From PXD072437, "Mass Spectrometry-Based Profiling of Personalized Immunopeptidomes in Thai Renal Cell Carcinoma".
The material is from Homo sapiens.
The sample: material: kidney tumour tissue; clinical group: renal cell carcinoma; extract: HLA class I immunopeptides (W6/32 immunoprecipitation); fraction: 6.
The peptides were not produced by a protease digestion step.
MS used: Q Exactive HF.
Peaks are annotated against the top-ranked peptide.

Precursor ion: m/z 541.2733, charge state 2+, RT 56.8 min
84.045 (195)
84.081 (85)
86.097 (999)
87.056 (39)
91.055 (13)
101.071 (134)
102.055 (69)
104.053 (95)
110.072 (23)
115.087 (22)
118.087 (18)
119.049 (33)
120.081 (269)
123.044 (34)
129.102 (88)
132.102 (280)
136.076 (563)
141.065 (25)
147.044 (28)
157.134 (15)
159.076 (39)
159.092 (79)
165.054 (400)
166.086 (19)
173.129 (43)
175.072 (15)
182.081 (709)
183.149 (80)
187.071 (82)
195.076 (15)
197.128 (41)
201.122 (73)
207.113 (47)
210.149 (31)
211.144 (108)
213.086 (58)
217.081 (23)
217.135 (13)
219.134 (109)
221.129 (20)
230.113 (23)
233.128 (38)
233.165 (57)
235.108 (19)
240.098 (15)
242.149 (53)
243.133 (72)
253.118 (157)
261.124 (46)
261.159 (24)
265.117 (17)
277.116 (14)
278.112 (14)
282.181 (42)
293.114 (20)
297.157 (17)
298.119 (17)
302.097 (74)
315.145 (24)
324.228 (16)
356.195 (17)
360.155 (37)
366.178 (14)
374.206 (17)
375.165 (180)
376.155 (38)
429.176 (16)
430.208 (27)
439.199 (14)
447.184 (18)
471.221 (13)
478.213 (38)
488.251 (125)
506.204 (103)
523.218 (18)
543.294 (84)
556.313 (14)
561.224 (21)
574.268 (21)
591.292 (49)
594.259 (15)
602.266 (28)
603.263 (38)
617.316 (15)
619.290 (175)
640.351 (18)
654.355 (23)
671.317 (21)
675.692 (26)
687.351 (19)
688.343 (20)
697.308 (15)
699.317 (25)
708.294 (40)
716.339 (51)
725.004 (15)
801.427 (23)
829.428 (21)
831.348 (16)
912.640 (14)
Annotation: 182.081 y1, 253.118 y2, 211.144 b2, 374.206 b3, 488.251 b4, 619.290 b5, 716.339 b6, 829.428 b7, 235.108 y2-H2O, 356.195 b3-H2O, 471.221 b4-NH3, 602.266 b5-NH3, 699.317 b6-NH3, 183.149 a2, 591.292 a5, 688.343 a6, 801.427 a7, 233.128 int(PY-CO), 261.124 int(PY), 278.112 int(YN), 282.181 int(PLA), 375.165 int(PYN), 506.204 int(PYNM), 603.263 int(PYNMP), 86.097 imm. L/I, 87.056 imm. N, 104.053 imm. M, 136.076 imm. Y
Sequence: LPYNMPLAY [0.99]
Modifications: none
Elemental formula: C52H76N10O13S
Theoretical neutral mass: 1080.5314 Da
Bond coverage: 7 of 8
From protein: Transmembrane channel-like protein 6 (TMC6, Q7Z403)
Taxon: Homo sapiens
Order not shown by the fragments: L1-P2